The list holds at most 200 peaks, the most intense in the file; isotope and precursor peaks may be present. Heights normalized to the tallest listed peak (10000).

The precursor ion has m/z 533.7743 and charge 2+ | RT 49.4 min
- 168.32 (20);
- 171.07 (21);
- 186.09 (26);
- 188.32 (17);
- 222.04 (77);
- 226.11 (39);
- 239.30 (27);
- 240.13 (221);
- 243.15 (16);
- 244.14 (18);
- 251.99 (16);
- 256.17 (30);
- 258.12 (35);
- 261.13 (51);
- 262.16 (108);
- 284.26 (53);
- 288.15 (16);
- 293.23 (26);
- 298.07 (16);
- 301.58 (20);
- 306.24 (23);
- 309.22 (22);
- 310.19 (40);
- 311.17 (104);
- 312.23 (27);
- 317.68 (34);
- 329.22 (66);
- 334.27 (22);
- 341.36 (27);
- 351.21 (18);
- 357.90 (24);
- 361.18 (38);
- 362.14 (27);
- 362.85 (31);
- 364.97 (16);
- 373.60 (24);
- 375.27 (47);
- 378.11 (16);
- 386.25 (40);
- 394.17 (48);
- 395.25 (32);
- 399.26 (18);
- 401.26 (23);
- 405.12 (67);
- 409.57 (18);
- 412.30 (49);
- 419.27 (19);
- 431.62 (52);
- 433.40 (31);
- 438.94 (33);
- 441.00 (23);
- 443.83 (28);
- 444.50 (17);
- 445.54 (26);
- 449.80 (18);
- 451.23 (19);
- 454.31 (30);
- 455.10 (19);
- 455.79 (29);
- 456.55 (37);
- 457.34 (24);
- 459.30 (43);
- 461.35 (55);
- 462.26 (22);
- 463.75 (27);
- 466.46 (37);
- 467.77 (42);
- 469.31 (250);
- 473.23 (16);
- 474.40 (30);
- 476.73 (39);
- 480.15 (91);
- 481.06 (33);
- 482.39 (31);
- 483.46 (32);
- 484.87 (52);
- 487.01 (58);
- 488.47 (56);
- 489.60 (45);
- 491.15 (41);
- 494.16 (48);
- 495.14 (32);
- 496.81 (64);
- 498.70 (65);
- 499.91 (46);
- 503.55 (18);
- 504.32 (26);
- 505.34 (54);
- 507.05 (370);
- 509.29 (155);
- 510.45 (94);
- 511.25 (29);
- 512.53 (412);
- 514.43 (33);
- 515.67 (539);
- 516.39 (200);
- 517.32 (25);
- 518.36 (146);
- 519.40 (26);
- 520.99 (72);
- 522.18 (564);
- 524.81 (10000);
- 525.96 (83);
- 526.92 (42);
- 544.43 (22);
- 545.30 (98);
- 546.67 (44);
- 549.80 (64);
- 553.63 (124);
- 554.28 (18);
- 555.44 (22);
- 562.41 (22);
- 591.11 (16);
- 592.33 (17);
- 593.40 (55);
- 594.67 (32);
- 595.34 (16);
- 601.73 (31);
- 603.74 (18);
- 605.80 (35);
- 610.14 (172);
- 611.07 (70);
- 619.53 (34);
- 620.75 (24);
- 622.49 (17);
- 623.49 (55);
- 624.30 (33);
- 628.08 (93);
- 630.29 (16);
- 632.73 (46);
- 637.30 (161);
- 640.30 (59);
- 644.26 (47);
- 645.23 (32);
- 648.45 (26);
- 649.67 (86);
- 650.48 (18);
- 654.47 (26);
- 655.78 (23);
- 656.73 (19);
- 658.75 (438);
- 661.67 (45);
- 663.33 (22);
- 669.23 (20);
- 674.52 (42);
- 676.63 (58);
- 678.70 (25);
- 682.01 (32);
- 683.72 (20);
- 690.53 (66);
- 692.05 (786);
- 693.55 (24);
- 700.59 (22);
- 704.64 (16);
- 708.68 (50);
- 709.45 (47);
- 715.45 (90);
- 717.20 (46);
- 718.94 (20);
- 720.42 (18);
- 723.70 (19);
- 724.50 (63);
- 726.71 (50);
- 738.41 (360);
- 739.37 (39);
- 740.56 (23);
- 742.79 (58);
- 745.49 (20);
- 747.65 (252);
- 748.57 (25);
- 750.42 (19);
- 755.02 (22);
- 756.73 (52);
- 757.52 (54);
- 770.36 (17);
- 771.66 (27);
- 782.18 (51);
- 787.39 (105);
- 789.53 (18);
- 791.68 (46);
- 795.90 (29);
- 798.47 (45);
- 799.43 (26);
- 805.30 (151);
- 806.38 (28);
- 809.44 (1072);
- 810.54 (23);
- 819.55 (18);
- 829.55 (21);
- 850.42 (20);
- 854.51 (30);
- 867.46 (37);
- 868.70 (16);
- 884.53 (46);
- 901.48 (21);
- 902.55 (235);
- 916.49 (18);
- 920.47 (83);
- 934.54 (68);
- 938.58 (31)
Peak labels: 522.18 y4+, 738.41 y6+, 809.44 y7+, 469.31 y8++, 240.13 b2-H2O+, 902.55 b8-H2O+, 524.81 precursor-H2O++, 739.37 y6+ M+1, 810.54 y7+ M+1
Top hit: EKATDFIDK (prob. 0.99)
Formula: C47H75N11O17
Calculated monoisotopic mass: 1065.5342 Da
Error: -0.2 ppm
Share of listed intensity explained: 55%
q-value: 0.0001
Source protein: UPF0337 protein SAV0840 (SAV0840, Q99VG5)
Species: Staphylococcus aureus
Measured neutral mass: 1065.534 Da
Order not shown by the fragments: T4-D5, F6-K9

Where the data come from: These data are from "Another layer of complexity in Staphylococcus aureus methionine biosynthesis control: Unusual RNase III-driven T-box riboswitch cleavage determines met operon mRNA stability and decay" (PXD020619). Organism(s): Staphylococcus aureus subsp. aureus str. Newman. Cleavage enzyme: trypsin. Ions fragmented via CID. Fragment tolerance: 0.5 m/z.